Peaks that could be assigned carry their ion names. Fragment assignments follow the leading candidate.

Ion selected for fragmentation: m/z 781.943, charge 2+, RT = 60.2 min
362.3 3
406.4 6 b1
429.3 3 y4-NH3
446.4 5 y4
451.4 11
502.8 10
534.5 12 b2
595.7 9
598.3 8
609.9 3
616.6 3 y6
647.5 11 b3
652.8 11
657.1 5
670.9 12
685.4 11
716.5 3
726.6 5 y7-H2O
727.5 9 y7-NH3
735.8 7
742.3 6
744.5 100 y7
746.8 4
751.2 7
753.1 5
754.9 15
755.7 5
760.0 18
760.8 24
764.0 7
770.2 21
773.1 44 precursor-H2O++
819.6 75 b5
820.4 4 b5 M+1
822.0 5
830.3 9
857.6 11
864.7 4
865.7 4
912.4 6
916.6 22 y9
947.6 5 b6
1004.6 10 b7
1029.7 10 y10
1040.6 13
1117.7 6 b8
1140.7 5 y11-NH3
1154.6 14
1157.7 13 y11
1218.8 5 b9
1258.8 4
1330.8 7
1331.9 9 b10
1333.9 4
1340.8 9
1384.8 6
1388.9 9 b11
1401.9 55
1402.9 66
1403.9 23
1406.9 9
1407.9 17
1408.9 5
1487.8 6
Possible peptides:
  [TMTpro]-TQIGDQGLTIGR | 50%
  [TMTpro]-TQIGDQGLTLGR | 50%
These differ only by I and L, which have the same mass.

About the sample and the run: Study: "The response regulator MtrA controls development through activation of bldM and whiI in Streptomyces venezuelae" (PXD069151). Sample species: Streptomyces venezuelae. Recorded for this sample: strain: NRRL B-65442; material: mycelium from agar colonies; time: 5 days; mixed channels: wild type and mtrA deletion, each on MYM agar and R2YE agar; genome: NZ_CP018074.1. The protease here was trypsin. MS2 spectra: CID, acquired on Orbitrap Eclipse. Fragment masses are of low resolution, good to about 0.5 m/z.